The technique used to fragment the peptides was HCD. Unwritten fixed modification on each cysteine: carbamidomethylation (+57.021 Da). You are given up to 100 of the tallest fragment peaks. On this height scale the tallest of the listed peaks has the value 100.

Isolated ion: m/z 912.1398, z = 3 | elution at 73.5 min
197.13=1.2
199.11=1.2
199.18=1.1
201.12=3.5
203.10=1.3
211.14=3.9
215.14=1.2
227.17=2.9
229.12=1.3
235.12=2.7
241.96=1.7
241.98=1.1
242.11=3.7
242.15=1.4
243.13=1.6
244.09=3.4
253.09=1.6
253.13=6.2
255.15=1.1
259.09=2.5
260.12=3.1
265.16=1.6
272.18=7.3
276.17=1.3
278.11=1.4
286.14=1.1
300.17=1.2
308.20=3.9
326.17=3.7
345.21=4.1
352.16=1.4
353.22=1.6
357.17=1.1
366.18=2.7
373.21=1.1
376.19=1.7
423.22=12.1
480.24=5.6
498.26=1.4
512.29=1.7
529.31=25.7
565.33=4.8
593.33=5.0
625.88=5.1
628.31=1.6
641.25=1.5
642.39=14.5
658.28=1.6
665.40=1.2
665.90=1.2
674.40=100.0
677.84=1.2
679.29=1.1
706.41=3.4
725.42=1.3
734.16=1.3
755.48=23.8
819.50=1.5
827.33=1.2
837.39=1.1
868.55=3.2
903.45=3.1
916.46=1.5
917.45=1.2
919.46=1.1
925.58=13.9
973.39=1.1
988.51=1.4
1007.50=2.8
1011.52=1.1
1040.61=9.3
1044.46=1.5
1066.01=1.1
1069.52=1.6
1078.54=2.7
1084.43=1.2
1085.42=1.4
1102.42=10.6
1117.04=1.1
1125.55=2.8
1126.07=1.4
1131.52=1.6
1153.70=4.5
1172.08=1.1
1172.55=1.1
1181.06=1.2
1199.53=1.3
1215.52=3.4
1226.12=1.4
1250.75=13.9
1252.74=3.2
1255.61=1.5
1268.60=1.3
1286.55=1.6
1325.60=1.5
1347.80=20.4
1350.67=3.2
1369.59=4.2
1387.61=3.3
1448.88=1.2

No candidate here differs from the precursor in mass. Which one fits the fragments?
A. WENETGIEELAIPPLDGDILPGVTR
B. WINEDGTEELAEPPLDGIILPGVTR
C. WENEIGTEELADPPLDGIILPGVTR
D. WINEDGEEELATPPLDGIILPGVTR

Candidate D. The number of matched b and y ions is 5 for A, 16 for B, 14 for C and 20 for D.

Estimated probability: 0.99
Explained peaks: 199.11 = internal-TP; 199.18 = internal-II-28; 201.12 = internal-VT; 211.14 = internal-PL; 215.14 = internal-EL-28; 227.17 = internal-II; 229.12 = internal-LD; 243.13 = internal-EL; 244.09 = internal-NE; 259.09 = internal-EE; 265.16 = y5(2+); 272.18 = a2; 276.17 = y2; 286.14 = internal-LDG; 300.17 = b2; 308.20 = internal-PPL; 326.17 = internal-PLD; 423.22 = internal-PPLD; 480.24 = internal-PPLDG; 512.29 = y5-17; 529.31 = y5; 593.33 = internal-PPLDGI; 625.88 = y12(2+); 641.25 = b5-17; 642.39 = y6; 658.28 = b5; 665.40 = y13-18(2+); 665.90 = y13-18(2+) M+1; 674.40 = y13(2+); 755.48 = y7; 868.55 = y8; 925.58 = y9; 973.39 = b8; 1040.61 = y10; 1084.43 = b9-18; 1102.42 = b9; 1153.70 = y11; 1215.52 = b10; 1250.75 = y12; 1286.55 = b11; 1347.80 = y13; 1369.59 = b12-18; 1387.61 = b12